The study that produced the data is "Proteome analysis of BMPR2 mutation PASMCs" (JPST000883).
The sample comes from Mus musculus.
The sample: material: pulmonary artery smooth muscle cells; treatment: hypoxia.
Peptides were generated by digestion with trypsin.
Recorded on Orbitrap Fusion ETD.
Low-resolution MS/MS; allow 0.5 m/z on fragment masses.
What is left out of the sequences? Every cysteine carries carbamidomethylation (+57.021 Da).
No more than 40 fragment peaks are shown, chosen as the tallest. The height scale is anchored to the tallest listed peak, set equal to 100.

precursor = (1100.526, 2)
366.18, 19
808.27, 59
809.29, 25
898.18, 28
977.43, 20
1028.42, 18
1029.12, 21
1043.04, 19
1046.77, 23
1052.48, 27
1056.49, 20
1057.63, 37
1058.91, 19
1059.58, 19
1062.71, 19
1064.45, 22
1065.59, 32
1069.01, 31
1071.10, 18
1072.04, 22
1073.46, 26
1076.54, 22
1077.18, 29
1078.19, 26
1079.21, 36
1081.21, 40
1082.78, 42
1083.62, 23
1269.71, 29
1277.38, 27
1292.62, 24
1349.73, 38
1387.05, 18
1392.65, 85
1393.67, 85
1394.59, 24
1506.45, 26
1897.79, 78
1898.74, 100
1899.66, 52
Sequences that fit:
- TLMAQSIYGGRVDNEFDQR	high, 90%
Theoretical neutral mass: 2199.0379 Da; Matched intensity: 38%; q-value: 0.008; From protein: Cytoplasmic dynein 1 heavy chain 1 (Dync1h1, Q9JHU4); Position in protein: 4243-4261; Precursor neutral mass: 2199.037 Da
Marked peaks:
y6 808.27
y11 1292.62
b12 1277.38
b13 1392.65
b14 1506.45
b17 1897.79
y6 13C 809.29
b13 13C 1393.67
b17 13C 1898.74